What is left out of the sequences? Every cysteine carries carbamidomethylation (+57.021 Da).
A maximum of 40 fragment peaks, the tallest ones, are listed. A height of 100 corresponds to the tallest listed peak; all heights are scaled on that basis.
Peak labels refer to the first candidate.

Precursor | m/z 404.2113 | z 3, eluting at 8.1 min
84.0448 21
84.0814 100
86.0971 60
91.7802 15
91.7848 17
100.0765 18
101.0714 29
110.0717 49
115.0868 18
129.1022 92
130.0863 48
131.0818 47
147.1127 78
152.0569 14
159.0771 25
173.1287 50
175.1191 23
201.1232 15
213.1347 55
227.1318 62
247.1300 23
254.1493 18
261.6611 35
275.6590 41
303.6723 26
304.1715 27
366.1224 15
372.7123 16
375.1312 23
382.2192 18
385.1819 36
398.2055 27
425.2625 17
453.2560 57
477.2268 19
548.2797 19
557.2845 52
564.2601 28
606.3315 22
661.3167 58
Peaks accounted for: {"Imm-Q-NH3": 84.04, "Imm-K-NH3": 84.08, "Imm-Q": 101.07, "y(1)-H2O": 129.10, "y(1)-NH3": 130.09, "y(1)": 147.11, "b(4)++": 227.13, "b(5)++": 275.66, "b(3)": 382.22, "precursor-H2O+++": 398.21, "a(4)": 425.26, "b(4)": 453.26, "y(4)": 477.23, "y(10)-H2O++": 548.28, "y(10)++": 557.28, "y(5)": 564.26, "y(6)": 661.32}
Best match: PQRAPPSSQDK, 99%
Modified residues: none; Calculated monoisotopic mass: 1209.6102 Da; Explained intensity: 54%; Species: Mus musculus; Precursor neutral mass: 1209.612 Da

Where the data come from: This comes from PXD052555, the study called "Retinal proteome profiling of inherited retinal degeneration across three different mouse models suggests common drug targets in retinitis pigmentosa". Sample origin: Mus musculus. Sample details: material: retina; genotype: wild type; health: healthy; time: postnatal day 38; setting: dark rearing to postnatal day 28, then cyclic light rearing for 9 days; sex: male. Proteins were cut into peptides with trypsin. Mass spectrometer: Q Exactive. Fragmentation method: HCD.